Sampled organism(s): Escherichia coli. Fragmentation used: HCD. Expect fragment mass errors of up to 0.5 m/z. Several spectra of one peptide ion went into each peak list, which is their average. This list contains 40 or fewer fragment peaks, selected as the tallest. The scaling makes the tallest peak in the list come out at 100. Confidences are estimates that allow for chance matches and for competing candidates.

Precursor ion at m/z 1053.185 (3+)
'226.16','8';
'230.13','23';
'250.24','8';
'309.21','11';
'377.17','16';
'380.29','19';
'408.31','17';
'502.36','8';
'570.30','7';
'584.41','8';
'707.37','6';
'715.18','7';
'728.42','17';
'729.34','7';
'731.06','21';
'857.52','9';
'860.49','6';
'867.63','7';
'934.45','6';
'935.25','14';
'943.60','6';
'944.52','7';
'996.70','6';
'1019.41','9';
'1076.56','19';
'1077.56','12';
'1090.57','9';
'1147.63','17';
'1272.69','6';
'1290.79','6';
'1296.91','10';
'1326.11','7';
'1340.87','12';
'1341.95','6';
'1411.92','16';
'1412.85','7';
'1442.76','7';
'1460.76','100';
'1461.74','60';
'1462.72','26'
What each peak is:
y4	502.36
y6	728.42
y8	1019.41
y9	1076.56
y10	1147.63
y13	1460.76
y13 2+	731.06
y16 2+	857.52
y18 2+	934.45
b9	943.60
b10	1090.57
b12	1290.79
y13-H2O	1442.76
b12-H2O	1272.69
y6 iso1	729.34
y9 iso1	1077.56
y13 iso1	1461.74
Putative peptide: LATM(ox)SNPVLM(ox)LSPGPGVPSEAGC(cam)MPELLTR
Certainty: 90%
Other candidates: n/a
Theoretical neutral mass: 3156.5328 Da | Bond coverage: 10 of 29 | Species: Escherichia coli | Residues the ladder does not order: L1-L9, L11-S12, P13-G14, P15-V17, P18-E20, C23-M24, P25-E26, L27-R30